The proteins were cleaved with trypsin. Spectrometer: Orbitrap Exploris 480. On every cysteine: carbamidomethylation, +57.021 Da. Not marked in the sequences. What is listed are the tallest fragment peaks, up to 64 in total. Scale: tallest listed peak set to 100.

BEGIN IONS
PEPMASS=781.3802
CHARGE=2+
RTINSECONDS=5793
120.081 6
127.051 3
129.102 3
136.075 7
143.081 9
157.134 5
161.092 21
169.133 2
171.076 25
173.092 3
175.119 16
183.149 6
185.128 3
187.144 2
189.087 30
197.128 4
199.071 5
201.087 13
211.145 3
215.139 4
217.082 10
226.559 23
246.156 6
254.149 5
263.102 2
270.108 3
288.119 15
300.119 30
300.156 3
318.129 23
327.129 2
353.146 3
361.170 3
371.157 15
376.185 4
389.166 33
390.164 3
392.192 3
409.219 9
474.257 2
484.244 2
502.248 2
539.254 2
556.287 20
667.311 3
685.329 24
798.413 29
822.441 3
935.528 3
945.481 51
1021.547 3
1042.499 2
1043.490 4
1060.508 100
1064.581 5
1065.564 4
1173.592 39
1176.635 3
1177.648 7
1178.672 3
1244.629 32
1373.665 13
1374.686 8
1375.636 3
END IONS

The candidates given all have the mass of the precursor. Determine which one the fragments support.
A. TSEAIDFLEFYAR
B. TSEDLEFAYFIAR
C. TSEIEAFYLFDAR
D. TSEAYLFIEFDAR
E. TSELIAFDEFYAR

TSEAIDFLEFYAR, listed as A.

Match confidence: 0.99
Fragment matches:
1060.508: y8+
945.481: y7+
1173.592: y9+
389.166: b4+
1244.629: y10+
189.087: b2+
300.119: b3-H2O+
798.413: y6+
171.076: b2-H2O+
685.329: y5+
318.129: b3+
161.092: a2+
556.287: y4+
175.119: y1+
288.119: int. SEA
371.157: b4-H2O+
1373.665: y11+
201.087: int. EA
217.082: int. SE
409.219: y3+
136.075: immonium Y
246.156: y2+
120.081: immonium F
199.071: int. SE-H2O
157.134: int. AI-CO
376.185: int. IDF
1043.490: y8-NH3+
392.192: y3-NH3+
173.092: int. EA-CO
270.108: int. SEA-H2O
361.170: a4+
185.128: int. AI
300.156: int. AID
474.257: a5+
502.248: b5+
263.102: int. DF
484.244: b5-H2O+
1042.499: y8-H2O+